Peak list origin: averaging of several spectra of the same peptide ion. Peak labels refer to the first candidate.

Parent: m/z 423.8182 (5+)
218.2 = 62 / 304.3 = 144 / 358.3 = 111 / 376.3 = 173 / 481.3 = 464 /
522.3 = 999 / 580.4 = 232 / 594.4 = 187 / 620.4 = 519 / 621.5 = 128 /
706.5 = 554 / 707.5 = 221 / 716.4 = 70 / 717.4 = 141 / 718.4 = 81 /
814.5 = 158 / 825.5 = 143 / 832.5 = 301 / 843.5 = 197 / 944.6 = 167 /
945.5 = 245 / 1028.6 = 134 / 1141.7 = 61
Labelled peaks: y4 (522.3); y6 (706.5); y7 (843.5); y8 (944.6); y2 (304.3); y7-H2O (825.5); y3-NH3 (358.3)
What it could be: {"LIDVHEVHDITHSPFAER": 0.90}
Elemental formula: C94H143N27O29
Residues the ladder does not order: L1-I10, S13-P14, F15-A16, E17-R18

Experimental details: The biological material was derived from Zea mays. Fragmented using HCD. Fragment m/z values are accurate only to about 0.5.